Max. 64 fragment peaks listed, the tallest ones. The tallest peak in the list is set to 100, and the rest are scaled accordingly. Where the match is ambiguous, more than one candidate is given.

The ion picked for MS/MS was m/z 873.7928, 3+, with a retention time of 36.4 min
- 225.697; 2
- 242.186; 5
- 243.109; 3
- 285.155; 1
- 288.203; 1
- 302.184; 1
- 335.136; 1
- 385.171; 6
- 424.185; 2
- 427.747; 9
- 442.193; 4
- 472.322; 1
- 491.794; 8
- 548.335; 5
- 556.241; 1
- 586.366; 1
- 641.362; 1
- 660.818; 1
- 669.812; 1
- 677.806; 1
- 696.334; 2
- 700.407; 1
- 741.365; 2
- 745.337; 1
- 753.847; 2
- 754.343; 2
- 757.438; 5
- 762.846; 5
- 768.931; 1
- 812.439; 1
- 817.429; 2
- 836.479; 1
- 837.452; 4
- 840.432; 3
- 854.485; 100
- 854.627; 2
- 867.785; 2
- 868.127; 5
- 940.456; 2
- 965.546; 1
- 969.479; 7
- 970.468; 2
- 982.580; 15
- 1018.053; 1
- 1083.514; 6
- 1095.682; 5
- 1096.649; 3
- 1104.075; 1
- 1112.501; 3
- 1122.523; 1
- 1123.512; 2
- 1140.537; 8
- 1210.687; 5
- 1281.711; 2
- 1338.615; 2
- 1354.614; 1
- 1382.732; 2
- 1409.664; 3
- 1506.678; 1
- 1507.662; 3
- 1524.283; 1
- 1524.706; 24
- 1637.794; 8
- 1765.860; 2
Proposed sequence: GLNQGDRVENGPTADIKPGNNLALR (confidence 0.99)
Theoretical neutral mass: 2618.3525 Da
Bonds covered: 18 of 24
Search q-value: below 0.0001
Peak annotations:
242.186 internal IK
243.109 internal NQ
285.155 b3
288.203 y2
385.171 internal PTAD
427.747 y8++
472.322 y4
491.794 y9++
548.335 y10++
586.366 y5
641.362 y12++
660.818 b13-H2O++
669.812 b13++
696.334 b14-H2O++
700.407 y6
741.365 b7
753.847 b15-H2O++
754.343 b15-NH3++
757.438 y7
762.846 b15++
768.931 y15++
812.439 a8
817.429 y16-NH3++
837.452 y8-NH3
840.432 b8
854.485 y8
867.785 precursor-H2O+++
868.127 precursor-NH3+++
965.546 y9-NH3
969.479 b9
982.580 y9
1018.053 y19++
1083.514 b10
1095.682 y10
1104.075 y21++
1122.523 b11-H2O
1123.512 b11-NH3
1140.537 b11
1210.687 y11
1281.711 y12
1338.615 b13
1409.664 b14
1506.678 b15-H2O
1507.662 b15-NH3
1524.706 b15
1637.794 b16
1765.860 b17

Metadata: The biological material was derived from Streptomyces peucetius subsp. caesius. Digestion protease: trypsin. Fragmentation: HCD; instrument: Q Exactive HF.